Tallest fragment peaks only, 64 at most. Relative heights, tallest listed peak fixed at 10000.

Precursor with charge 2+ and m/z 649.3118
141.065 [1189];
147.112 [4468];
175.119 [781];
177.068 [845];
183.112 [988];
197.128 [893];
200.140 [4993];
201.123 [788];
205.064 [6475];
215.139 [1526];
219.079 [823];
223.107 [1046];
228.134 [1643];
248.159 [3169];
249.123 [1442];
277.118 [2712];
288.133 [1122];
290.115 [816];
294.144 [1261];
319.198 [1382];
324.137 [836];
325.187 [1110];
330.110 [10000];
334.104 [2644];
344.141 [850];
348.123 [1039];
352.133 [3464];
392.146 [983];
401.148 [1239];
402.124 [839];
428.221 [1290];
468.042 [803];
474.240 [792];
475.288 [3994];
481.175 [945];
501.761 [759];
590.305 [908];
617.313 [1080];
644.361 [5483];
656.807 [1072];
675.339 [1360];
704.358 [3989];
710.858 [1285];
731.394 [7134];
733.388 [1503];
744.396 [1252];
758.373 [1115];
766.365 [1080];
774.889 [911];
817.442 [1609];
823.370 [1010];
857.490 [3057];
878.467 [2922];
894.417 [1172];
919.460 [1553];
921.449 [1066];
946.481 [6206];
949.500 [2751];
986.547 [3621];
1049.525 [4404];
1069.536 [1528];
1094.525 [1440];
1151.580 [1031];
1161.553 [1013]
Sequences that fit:
- M(+15.99)GFEINDTNLK - 90%
Molecular formula: C55H88N14O20S | Calculated mass: 1296.6020 Da | Error: +5.4 ppm | Backbone bonds with an ion: 6 of 10 | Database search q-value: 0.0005 | Residues whose order the peaks leave open: M1-G2, N6-D7, T8-L10
Peaks accounted for: 141.065 b(2)-CH4SO+ | 147.112 y(1)+ | 177.068 a(2)+ | 205.064 b(2)+ | 288.133 b(3)-CH4SO+ | 324.137 a(3)+ | 352.133 b(3)+ | 475.288 y(4)+ | 481.175 b(4)+ | 617.313 parent-CH4SO++ | 704.358 y(6)+ | 817.442 y(7)+ | 946.481 y(8)+

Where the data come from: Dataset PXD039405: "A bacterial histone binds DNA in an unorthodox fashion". Sample conditions: organism: Bdellovibrio bacteriovorus; material: cells; extract: whole cell extract; method: Q Exactive, HCD, 120 min gradient. Proteolysis: trypsin. The technique used to fragment the peptides was HCD.